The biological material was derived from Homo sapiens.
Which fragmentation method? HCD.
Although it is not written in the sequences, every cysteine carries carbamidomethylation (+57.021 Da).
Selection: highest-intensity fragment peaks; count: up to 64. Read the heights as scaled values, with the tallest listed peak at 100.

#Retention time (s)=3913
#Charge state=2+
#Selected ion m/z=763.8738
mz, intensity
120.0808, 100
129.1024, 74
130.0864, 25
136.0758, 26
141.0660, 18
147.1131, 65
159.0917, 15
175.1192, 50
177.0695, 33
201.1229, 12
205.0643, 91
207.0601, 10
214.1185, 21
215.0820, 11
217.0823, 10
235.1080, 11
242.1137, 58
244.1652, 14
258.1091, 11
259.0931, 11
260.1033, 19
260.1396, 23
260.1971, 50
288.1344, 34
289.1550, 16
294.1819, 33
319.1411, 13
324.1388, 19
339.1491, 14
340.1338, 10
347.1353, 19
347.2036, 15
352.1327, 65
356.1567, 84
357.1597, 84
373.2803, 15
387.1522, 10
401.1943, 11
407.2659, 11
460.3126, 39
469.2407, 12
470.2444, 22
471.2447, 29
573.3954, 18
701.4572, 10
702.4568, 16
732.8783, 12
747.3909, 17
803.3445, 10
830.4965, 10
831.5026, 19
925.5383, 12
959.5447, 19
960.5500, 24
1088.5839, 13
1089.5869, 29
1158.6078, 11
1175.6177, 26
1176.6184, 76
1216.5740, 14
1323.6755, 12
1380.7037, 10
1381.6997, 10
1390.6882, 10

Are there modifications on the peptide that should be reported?
Yes, list oxidation on M1.

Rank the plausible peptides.
M(+15.99)GFSEEEQLSILK
Match probability: 0.99

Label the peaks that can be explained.
120.0808 [immonium F], 129.1024 [y(1)-H2O+], 130.0864 [y(1)-NH3+], 141.0660 [b(2)-CH4SO+], 147.1131 [y(1)+], 177.0695 [a(2)+], 205.0643 [b(2)+], 260.1971 [y(2)+], 288.1344 [b(3)-CH4SO+], 324.1388 [a(3)+], 352.1327 [b(3)+], 373.2803 [y(3)+], 387.1522 [int. EEQ], 460.3126 [y(4)+], 573.3954 [y(5)+], 701.4572 [y(6)+], 830.4965 [y(7)+], 959.5447 [y(8)+], 1088.5839 [y(9)+], 1175.6177 [y(10)+]